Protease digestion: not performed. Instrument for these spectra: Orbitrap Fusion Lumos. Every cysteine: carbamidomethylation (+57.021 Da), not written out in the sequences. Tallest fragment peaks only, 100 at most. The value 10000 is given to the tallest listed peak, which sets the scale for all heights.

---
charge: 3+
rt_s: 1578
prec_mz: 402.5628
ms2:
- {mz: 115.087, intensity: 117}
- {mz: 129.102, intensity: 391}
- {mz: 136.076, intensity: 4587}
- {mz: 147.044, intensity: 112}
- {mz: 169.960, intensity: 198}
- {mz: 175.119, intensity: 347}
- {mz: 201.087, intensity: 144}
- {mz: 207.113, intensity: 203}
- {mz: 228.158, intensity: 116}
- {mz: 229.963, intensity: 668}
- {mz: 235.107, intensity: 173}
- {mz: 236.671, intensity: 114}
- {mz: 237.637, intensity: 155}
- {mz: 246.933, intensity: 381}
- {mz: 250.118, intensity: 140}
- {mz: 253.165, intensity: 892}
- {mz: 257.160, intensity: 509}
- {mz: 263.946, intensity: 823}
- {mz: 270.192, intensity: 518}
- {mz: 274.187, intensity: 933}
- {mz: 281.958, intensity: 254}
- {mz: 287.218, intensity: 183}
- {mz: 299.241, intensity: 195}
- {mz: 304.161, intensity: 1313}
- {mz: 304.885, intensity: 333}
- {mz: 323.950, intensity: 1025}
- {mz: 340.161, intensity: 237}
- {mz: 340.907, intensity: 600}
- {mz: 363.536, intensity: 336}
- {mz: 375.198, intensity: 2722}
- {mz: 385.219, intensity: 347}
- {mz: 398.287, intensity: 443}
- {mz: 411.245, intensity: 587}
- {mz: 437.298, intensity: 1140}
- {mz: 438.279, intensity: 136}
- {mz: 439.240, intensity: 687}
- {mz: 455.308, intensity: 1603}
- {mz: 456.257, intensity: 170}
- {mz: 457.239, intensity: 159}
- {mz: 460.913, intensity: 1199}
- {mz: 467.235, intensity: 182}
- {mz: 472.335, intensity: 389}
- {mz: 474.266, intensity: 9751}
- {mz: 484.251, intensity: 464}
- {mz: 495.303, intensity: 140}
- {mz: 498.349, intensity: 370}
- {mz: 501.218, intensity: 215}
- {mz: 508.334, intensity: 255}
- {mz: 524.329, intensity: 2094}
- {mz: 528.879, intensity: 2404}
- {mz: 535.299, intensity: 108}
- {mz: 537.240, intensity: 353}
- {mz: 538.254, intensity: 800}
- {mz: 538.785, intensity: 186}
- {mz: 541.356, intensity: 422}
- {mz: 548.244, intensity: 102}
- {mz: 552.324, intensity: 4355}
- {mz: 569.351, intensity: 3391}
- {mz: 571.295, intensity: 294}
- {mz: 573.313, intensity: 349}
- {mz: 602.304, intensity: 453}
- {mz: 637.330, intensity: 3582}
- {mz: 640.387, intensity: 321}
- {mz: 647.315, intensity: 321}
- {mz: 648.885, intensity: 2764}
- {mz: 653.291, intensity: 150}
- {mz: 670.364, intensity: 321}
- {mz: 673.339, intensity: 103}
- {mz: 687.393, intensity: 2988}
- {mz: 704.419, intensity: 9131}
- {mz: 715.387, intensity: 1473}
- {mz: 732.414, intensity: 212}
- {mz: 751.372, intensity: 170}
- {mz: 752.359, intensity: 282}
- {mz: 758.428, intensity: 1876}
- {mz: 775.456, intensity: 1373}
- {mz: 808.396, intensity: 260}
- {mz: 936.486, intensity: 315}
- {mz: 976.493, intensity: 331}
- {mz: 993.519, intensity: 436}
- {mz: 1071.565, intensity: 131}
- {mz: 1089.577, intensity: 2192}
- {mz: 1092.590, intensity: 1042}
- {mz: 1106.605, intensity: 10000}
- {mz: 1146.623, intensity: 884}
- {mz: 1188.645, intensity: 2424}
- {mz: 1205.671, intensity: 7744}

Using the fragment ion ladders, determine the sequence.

The uncharged mass of the precursor at m/z 402.5628 (3+) is 1204.667 Da.

y ladder (C-terminus first), start = water + proton (19.018):
y2 274.187: +255.169 = a mass that would fit R + V
y4 474.266: +200.079 = a mass that would fit A + E
y5 637.330: +163.064 = Y
y6 751.372: +114.042 = N
y7 808.396: +57.024 = G
y8 936.486: +128.090 = K
y9 1092.590: +156.104 = R
Mass difference, last y ion to MH+: 113.08 = L/I

Stepping through the b ions from the N-terminus, beginning from a proton (1.007):
b2 270.192: +269.185 = a mass that would fit L/I + R
b3 398.287: +128.095 = K
b4 455.308: +57.021 = G
b5 569.351: +114.043 = N
b6 732.414: +163.063 = Y

Putting the steps together: LRKGNY{200.079}{255.169}. This is not a full sequence. Each L may be isoleucine.

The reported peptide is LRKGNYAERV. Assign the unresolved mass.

Gap 200.079 -> AE (200.080)
Gap 255.169 -> RV (255.170)
The whole peptide comes to 1204.668 Da, against 1204.667 measured.

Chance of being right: 99%
Fragment matches:
474.266 y4
704.419 a6
1205.671 parent
136.076 Imm-Y
552.324 b5-NH3
637.330 y5
569.351 b5
455.308 b4
715.387 b6-NH3
437.298 b4-H2O
1092.590 y9
274.187 y2
253.165 b2-NH3
270.192 b2
257.160 y2-NH3
398.287 b3
541.356 a5
385.219 y3-H2O
936.486 y8
808.396 y7
732.414 b6
456.257 y4-H2O
751.372 y6
457.239 y4-NH3
237.637 y4^2
438.279 b4-NH3
1071.565 b9-NH3
228.158 b4^2